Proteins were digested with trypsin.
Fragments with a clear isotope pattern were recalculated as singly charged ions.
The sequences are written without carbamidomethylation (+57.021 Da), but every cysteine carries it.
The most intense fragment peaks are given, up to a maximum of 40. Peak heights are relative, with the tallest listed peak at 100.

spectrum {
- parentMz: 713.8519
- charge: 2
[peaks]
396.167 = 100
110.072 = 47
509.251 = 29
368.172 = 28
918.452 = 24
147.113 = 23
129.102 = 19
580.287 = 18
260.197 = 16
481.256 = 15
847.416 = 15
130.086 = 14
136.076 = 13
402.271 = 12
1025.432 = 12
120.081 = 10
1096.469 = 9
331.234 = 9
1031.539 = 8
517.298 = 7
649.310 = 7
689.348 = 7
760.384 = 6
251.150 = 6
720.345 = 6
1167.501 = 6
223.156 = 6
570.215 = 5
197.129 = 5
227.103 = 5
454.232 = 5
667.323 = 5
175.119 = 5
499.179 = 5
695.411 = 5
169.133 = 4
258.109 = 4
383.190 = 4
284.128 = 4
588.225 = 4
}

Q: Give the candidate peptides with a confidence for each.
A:
* [-17.0265]-QFHLASAGDDAALK: 99%

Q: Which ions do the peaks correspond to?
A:
110.072: imm(H)
120.081: imm(F)
129.102: y1-H2O
130.086: y1-NH3
147.113: y1
223.156: int(HL-CO)
251.150: int(HL)
258.109: int(DAA)
260.197: y2
331.234: y3
368.172: a3
396.167: b3
402.271: y4
481.256: a4
509.251: b4
517.298: y5
580.287: b5
649.310: b6-H2O
667.323: b6
689.348: y7
720.345: b7-H2O
760.384: y8
847.416: y9
918.452: y10
1025.432: b10
1031.539: y11
1096.469: b11
1167.501: b12

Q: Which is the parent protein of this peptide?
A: SFRICE_020830 (SFRICE_020830, A0A2H1VMP4, Spodoptera frugiperda), residues 43 to 56; it is shared, with other genes numbering 1.